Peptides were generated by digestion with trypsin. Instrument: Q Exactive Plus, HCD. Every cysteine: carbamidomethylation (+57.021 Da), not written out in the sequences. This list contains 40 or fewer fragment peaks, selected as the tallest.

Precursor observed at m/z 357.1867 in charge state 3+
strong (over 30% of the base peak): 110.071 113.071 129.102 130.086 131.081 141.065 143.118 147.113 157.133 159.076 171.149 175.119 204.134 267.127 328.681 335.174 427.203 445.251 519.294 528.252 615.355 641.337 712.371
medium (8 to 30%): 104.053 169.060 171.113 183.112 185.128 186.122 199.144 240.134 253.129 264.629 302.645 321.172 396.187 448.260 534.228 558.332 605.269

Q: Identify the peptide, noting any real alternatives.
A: QGEVHAIMGK - 99%

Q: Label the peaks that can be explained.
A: immonium M (104.053) | immonium H (110.071) | y1-H2O (129.102) | y1-NH3 (130.086) | y1 (147.113) | b2-NH3 (169.060) | y2-H2O (186.122) | y2 (204.134) | b5-H2O²⁺ (267.127) | b6-H2O²⁺ (302.645) | y6²⁺ (328.681) | y3 (335.174) | b4-H2O (396.187) | y4 (448.260) | y5 (519.294) | b5-NH3 (534.228) | b6-NH3 (605.269)

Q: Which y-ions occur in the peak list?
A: y1, y2, y3, y4, y5 and y6.

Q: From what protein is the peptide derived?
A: ABC transporter domain-containing protein (AXG93_638s1440, A0A176W6Z8), residues 136 to 145.

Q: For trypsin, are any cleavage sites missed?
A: Missed cleavages: none.

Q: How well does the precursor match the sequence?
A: Taking 357.1868 as the calculated m/z, the error equals -0.3 ppm.